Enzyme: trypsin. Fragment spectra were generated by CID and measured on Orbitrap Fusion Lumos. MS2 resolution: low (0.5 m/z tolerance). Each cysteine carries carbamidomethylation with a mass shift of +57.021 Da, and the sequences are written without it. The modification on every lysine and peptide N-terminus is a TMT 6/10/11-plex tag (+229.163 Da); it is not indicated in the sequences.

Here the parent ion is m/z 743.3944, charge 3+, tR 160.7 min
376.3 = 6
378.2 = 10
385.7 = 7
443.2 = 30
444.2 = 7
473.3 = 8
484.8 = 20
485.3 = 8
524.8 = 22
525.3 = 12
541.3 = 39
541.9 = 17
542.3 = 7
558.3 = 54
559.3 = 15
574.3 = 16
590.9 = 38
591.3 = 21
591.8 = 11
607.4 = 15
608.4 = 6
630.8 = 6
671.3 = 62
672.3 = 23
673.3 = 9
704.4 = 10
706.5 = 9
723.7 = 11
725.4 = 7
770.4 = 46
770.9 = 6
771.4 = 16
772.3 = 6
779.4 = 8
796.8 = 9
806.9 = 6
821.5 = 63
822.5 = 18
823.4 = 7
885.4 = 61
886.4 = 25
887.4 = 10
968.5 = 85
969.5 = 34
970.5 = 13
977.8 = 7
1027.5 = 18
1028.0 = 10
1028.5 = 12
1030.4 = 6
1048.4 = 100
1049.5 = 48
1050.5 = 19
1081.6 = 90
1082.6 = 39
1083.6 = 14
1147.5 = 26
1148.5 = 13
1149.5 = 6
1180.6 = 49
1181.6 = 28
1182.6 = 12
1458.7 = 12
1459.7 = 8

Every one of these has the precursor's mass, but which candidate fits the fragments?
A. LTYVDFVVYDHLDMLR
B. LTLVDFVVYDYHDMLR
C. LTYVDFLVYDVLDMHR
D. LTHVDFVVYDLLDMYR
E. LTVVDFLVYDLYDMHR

Result: C, LTYVDFLVYDVLDMHR.

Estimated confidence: 0.99
Fragment annotation: y6 2+ = 385.7, y3 = 443.2, b6 2+ = 484.8, y8 2+ = 524.8, y13 3+ or b7 2+ = 541.3, y4 = 558.3, y4 isotope = 559.3, y9 2+ = 574.3, b8 2+ = 590.9, b3 = 607.4, b3 isotope = 608.4, y10 2+ = 630.8, y5 = 671.3, y11 2+ = 704.4, b4 = 706.5, y6 = 770.4, b11 2+ = 779.4, b5 = 821.5, b5 isotope = 822.5, y7 = 885.4, y7 isotope = 886.4, b6 = 968.5, b6 isotope = 969.5, b15 2+ = 1027.5, y8-H2O = 1030.4, y8 = 1048.4, y8 isotope = 1049.5, b7 = 1081.6, b7 isotope = 1082.6, y9 = 1147.5, y9 isotope = 1148.5, b8 = 1180.6, b8 isotope = 1181.6, b10 = 1458.7, b10 isotope = 1459.7